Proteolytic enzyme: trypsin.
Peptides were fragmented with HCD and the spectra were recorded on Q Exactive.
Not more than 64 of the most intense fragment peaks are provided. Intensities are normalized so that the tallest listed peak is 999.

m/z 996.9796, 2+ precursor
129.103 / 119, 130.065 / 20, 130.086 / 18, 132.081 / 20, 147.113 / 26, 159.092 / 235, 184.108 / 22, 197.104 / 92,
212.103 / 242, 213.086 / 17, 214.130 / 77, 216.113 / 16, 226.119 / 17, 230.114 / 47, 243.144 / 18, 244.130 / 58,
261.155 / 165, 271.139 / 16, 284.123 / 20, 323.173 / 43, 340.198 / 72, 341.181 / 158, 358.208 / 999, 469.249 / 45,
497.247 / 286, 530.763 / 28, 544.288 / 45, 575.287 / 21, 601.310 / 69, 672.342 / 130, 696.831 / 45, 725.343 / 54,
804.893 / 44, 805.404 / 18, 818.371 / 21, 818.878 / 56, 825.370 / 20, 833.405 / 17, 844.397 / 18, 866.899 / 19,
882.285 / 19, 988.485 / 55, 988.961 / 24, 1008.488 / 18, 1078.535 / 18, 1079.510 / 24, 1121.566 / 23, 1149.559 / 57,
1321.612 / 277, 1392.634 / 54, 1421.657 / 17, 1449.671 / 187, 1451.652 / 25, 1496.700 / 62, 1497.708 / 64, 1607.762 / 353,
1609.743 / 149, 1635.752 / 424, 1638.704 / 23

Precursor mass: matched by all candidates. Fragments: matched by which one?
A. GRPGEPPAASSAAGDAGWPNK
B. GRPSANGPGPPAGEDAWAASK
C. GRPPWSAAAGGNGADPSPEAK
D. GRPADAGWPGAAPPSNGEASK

Chosen: A (GRPGEPPAASSAAGDAGWPNK).

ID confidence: secure
Interpreted peaks: 129.103 (y1-H2O); 130.086 (y1-NH3); 147.113 (y1); 159.092 (immonium W); 184.108 (int(PN-CO)); 197.104 (b2-NH3); 212.103 (int(PN)); 214.130 (b2); 230.114 (int(AAS)); 243.144 (y2-H2O); 244.130 (y2-NH3); 261.155 (y2); 284.123 (int(PGE)); 340.198 (y3-H2O); 341.181 (y3-NH3); 358.208 (y3); 469.249 (a5); 497.247 (b5); 530.763 (b12-H2O++); 544.288 (y4); 575.287 (b13++); 601.310 (y5); 672.342 (y6); 696.831 (b16++); 725.343 (b17++); 818.371 (b18++); 844.397 (y8); 866.899 (b19++); 1078.535 (b12); 1121.566 (a13); 1149.559 (b13); 1321.612 (b15); 1392.634 (b16); 1449.671 (b17); 1496.700 (y16); 1497.708 (y16 iso1); 1607.762 (y17-H2O); 1635.752 (b18)